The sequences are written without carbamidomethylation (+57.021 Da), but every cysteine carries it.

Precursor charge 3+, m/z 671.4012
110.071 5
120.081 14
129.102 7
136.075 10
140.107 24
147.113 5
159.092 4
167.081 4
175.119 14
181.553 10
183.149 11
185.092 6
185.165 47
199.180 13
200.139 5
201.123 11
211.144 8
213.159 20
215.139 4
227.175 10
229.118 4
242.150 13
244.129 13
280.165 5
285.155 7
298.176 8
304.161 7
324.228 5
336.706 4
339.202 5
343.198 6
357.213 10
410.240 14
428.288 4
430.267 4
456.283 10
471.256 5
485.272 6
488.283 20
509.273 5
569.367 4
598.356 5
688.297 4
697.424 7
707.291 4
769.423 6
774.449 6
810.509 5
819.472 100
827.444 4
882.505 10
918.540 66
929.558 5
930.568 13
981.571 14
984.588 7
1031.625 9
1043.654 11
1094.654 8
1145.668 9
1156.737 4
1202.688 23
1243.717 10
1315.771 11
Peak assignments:
mz,ion
120.08,immonium F
175.12,y1
185.17,a2
201.12,int IS
213.16,b2
242.15,int LQ
244.13,int SGV
285.16,int LGN
304.16,y2
336.71,y4²⁺
339.20,b4-H2O
357.21,b4
410.24,y5²⁺
428.29,a5
456.28,b5
471.26,y3-NH3
488.28,y3
569.37,b6
697.42,b7
810.51,b8
819.47,y5
918.54,y6
981.57,b10
1031.63,y7
1094.65,b11
1145.67,y8
1202.69,y9
1315.77,y10
Peptide matches: {"VISGVLQLGNIVFK(+56.03)K(+56.03)ER": "strong"}
Precursor mass error: -0.6 ppm | Matched intensity: 65% | Protein's organism: Homo sapiens | Observed mass: 2011.182 Da

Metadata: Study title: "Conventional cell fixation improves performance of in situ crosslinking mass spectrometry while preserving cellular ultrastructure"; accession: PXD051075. The study's record names Escherichia coli and Homo sapiens. Cleaved with trypsin. Spectra were acquired by HCD fragmentation; the instrument was Orbitrap Eclipse.